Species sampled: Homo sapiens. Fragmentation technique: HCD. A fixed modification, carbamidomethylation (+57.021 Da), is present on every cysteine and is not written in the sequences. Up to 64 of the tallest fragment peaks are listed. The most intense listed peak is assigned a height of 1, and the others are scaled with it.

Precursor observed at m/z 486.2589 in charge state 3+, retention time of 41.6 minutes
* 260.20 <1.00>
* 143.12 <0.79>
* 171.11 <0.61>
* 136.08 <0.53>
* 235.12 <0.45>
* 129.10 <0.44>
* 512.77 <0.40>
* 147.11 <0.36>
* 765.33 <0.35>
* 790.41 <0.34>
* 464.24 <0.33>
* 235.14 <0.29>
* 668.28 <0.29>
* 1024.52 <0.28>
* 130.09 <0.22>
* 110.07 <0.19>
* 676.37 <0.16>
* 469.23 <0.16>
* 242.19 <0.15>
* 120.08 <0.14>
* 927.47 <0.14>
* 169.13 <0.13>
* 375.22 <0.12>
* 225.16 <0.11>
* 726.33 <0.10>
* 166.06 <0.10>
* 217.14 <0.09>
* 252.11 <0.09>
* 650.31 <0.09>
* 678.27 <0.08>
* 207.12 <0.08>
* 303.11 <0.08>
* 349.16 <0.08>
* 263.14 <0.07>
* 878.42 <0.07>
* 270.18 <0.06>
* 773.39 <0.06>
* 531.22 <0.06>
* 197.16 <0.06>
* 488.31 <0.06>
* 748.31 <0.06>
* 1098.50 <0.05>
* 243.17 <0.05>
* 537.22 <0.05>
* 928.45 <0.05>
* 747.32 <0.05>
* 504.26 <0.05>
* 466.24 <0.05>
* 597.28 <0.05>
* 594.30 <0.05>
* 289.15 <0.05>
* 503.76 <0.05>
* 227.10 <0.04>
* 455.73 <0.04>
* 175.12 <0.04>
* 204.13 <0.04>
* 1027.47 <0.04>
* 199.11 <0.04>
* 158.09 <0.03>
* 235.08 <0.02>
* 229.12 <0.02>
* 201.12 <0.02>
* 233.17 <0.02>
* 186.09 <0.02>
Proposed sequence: VAVYPHNGMIDLK (prob. 0.99)
Mods: none | Chemical formula: C66H105N17O18S | Backbone bonds with an ion: 10 of 12 | Species: Homo sapiens | Observed mass: 1455.755 Da | Order taken from the database: V1-A2, G8-M9
Identified fragments: 110.07 imm. H, 129.10 y1-H2O, 130.09 y1-NH3, 136.08 imm. Y, 143.12 a2, 147.11 y1, 171.11 b2, 201.12 internal ID-CO, 207.12 internal PH-CO, 229.12 internal ID, 235.12 internal PH, 235.14 internal VY-CO, 242.19 a3, 243.17 y2-NH3, 252.11 internal HN, 260.20 y2, 263.14 internal VY, 270.18 b3, 303.11 internal NGM, 349.16 internal PHN, 375.22 y3, 455.73 y8-NH3²⁺, 464.24 y8²⁺, 488.31 y4, 503.76 y9-H2O²⁺, 504.26 y9-NH3²⁺, 512.77 y9²⁺, 537.22 internal PHNGM, 594.30 y10²⁺, 650.31 internal PHNGMI, 676.37 y6, 773.39 y7-NH3, 790.41 y7, 927.47 y8, 1024.52 y9